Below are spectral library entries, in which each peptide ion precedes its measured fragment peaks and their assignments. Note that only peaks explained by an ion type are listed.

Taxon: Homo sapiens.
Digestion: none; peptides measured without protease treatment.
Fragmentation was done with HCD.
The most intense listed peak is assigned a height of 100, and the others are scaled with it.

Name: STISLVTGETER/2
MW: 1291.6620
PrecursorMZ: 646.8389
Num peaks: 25
161.092 5 a2
171.076 5 b2-H2O
173.129 3 IS-CO internal
175.119 9 y1
187.143 4 TI-CO internal
189.088 17 b2
201.123 12 IS internal
215.139 4 TI internal
284.160 24 b3-H2O
296.197 5 ISL-H2O internal
302.172 6 b3
314.205 3 ISL internal
371.193 21 b4-H2O
389.203 8 b4
405.211 8 y3
484.277 10 b5-H2O
534.252 4 y4
591.273 30 y5
692.320 87 y6
774.367 3 y7-NH3
791.389 86 y7
904.472 33 y8
973.497 4 y9-H2O
991.505 100 y9
1104.586 14 y10
Confidence: confident, 99%

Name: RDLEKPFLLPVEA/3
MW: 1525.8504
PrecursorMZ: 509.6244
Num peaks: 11
120.080 20 F immonium
201.087 100 y2-H2O
219.097 15 y2
500.293 43 b8^2
514.263 22 b4
556.828 67 b9^2
605.357 21 b10^2
642.358 27 b5
646.374 32 b11-NH3^2
654.887 16 b11^2
1112.649 19 b9
Confidence: confident, 99%